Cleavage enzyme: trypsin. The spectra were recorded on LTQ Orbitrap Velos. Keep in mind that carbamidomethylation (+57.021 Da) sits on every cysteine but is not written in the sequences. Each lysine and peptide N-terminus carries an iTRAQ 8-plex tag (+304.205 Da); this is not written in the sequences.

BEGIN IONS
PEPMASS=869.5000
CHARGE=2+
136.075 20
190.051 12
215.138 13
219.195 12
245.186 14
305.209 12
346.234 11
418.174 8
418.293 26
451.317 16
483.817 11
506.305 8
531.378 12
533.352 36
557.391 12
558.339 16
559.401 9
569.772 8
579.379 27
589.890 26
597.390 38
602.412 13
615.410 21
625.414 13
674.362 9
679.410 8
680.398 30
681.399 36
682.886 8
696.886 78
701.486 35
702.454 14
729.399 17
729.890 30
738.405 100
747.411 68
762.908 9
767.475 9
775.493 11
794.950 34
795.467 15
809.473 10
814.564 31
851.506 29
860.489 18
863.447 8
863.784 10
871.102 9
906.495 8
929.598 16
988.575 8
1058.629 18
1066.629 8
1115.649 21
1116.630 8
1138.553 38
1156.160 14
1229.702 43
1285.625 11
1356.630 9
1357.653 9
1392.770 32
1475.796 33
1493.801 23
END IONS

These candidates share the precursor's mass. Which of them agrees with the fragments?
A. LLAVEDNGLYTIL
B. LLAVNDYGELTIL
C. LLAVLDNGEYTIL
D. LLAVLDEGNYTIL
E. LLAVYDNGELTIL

D fits best. How many b and y ions does each candidate match? 11 for A, 8 for B, 11 for C, 13 for D and 8 for E.

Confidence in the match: 99%
What each peak is: 1229.702 -> b9 | 701.486 -> b4 | 1475.796 -> b11-H2O | 1392.770 -> b10 | 814.564 -> b5 | 418.293 -> b1 | 1493.801 -> b11 | 1115.649 -> b8 | 136.075 -> imm Y | 1058.629 -> b7 | 860.489 -> parent-H2O++ | 929.598 -> b6 | 245.186 -> y2 | 602.412 -> b3 | 531.378 -> b2 | 305.209 -> tag ion | 346.234 -> y3